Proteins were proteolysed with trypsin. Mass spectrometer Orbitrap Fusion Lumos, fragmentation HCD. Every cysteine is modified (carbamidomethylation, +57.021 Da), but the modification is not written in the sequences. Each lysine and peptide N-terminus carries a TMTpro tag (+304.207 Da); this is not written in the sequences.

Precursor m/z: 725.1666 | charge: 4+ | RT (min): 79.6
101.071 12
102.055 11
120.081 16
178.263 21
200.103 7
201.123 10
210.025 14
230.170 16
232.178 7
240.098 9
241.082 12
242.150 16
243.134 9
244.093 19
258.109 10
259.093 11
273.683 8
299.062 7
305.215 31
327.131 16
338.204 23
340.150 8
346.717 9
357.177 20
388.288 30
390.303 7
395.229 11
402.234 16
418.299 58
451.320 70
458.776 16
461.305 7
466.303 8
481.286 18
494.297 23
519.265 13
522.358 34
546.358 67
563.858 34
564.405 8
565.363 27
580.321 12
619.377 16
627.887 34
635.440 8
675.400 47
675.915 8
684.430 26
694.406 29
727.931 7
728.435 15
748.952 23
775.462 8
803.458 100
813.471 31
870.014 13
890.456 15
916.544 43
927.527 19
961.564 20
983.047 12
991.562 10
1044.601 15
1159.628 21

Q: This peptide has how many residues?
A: Peptide length = 16 residues.

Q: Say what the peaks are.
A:
101.071  imm(Q)
102.055  imm(E)
240.098  int. QE-18
241.082  int. EE-18
242.150  int. QL
243.134  int. LE
244.093  int. QD
258.109  int. QE
259.093  int. EE
305.215  tag ion
357.177  int. LQD
390.303  a1
418.299  b1
451.320  y1
546.358  b2
563.858  y4(2+)
565.363  y2
619.377  y5-17(2+)
627.887  y5(2+)
675.400  b3
675.915  y6-17(2+)
684.430  y6(2+)
694.406  y3
748.952  y7(2+)
775.462  a4
803.458  b4
813.471  y8(2+)
870.014  y9(2+)
916.544  b5
927.527  y10(2+)
983.047  y11-17(2+)
991.562  y11(2+)
1044.601  b6
1159.628  b7

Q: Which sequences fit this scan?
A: LQEQLQDLEELQKENK 0.99

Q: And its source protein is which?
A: Nuclear mitotic apparatus protein 1 (Numa1, E9Q7G0), residues 1613 to 1628.